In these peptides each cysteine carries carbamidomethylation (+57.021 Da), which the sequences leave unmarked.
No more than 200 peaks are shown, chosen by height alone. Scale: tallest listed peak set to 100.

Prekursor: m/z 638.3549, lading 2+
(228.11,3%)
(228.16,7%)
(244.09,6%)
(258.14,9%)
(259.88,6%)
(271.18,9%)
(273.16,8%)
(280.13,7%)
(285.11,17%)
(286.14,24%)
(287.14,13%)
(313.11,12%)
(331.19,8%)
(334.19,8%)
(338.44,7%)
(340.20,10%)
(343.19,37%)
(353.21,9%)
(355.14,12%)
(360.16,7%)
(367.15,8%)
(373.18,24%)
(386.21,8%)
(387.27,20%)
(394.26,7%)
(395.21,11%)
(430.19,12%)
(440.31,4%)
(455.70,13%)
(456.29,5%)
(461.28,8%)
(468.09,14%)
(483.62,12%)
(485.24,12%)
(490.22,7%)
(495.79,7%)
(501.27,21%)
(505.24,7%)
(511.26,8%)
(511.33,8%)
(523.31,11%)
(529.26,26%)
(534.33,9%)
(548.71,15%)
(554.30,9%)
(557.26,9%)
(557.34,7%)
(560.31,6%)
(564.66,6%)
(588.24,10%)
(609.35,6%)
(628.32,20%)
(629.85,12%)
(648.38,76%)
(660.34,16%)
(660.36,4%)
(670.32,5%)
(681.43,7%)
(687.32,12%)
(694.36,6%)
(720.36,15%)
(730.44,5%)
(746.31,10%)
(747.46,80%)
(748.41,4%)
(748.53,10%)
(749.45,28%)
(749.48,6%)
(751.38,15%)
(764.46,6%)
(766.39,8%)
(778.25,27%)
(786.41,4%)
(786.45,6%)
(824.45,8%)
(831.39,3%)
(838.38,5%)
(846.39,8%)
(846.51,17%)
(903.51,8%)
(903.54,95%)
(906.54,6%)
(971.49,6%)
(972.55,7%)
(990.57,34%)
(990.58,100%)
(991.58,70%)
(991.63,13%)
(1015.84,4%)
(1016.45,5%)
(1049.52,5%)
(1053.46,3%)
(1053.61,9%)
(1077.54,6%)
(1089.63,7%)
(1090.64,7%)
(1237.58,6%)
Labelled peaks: {"387.27": "y3 +VLR", "534.33": "y4 +F", "648.38": "y5 +N", "747.46": "y6 +V", "846.51": "y7 +V", "903.54": "y8 +G", "990.57": "y9 +S", "495.79": "y9++", "1089.63": "y10 +V", "286.14": "b3 +DAV", "373.18": "b4 +S", "430.19": "b5 +G", "529.26": "b6 +V", "628.32": "b7 +V", "271.18": "y2-NH3", "730.44": "y6-NH3", "972.55": "y9-H2O", "511.26": "b6-H2O", "971.49": "b10-NH3", "258.14": "a3", "501.27": "a6", "629.85": "p-NH3++", "343.19": "internal VSGV", "1090.64": "y10 isotope"}
Top hit: DAVSGVVNFVLR - confident, 99%
PTMs: none
Precursor error: -2.4 ppm
Explained intensity: 42%
Backbone bonds with an ion: 8 of 11
From protein: TonB-dependent outer membrane receptor ChvT (chvT, A0A0H3CCA6)
Position in protein: 166-177
Precursor neutral mass: 1274.695 Da
Specificity: one end was not made by the enzyme

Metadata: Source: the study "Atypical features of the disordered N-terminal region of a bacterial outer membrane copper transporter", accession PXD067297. The sample material stems from Caulobacter vibrioides NA1000. The sample: strain: NA1000; medium: PYE. The protein sample was treated with trypsin for digestion. Tandem mass spectra were obtained on timsTOF Pro.